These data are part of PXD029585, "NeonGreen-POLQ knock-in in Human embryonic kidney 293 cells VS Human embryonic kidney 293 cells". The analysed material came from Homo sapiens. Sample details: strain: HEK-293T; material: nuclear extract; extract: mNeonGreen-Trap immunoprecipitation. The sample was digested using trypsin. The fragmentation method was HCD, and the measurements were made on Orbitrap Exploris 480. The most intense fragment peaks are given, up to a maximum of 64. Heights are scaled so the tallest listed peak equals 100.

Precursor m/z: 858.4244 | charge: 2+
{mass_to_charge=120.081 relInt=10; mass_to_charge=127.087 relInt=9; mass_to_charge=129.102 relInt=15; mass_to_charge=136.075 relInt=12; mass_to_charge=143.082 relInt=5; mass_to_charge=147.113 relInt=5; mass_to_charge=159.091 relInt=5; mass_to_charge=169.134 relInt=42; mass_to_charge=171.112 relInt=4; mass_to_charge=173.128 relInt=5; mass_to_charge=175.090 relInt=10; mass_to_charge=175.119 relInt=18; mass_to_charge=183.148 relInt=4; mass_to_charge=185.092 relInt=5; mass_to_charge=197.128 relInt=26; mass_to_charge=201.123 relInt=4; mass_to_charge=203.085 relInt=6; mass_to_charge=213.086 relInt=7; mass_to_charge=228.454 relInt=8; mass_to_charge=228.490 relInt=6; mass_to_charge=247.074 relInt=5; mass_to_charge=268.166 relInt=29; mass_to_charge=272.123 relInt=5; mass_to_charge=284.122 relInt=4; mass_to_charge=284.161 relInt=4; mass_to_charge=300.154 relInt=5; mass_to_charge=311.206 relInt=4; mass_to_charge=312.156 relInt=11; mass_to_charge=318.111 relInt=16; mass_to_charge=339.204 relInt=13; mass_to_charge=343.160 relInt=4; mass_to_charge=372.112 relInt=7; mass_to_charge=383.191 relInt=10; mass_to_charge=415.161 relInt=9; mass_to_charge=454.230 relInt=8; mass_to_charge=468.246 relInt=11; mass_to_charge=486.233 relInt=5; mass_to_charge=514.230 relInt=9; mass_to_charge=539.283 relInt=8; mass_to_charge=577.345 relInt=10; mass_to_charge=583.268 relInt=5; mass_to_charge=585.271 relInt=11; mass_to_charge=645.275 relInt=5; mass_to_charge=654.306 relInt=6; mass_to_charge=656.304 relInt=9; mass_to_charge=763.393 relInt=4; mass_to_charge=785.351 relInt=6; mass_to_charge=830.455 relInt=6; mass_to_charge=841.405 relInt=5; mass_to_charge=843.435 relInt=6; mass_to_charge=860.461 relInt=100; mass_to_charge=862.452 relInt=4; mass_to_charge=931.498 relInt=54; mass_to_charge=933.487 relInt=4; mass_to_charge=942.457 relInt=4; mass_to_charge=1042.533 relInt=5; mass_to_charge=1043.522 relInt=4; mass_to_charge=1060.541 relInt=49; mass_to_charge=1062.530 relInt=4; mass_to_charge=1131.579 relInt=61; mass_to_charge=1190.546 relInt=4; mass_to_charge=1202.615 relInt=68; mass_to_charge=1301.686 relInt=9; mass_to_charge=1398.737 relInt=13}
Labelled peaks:
F immonium: 120.081
internal AA: 143.082
internal PV-28: 169.134
internal VA: 171.112
a2: 175.090
y1: 175.119
internal DP-28: 185.092
internal PV: 197.128
b2: 203.085
internal DP: 213.086
internal MD: 247.074
internal PVA: 268.166
internal AAE: 272.123
internal PGE: 284.122
internal DPV: 312.156
b3: 318.111
internal PVAA: 339.204
internal AAEA: 343.160
internal DPVA: 383.191
b4: 415.161
internal PVAAE: 468.246
b5: 514.230
internal PVAAEA: 539.283
y5: 577.345
b6: 585.271
b7: 656.304
b8: 785.351
y8-17: 843.435
y8: 860.461
y9: 931.498
y10-18: 1042.533
y10-17: 1043.522
y10: 1060.541
y11: 1131.579
y12: 1202.615
y13: 1301.686
y14: 1398.737
Best match: AMDPVAAEAPGEAFLAR 0.99
PTMs: none; Theoretical neutral mass: 1714.8349 Da; Error: -0.4 ppm; Bond coverage: 10 of 16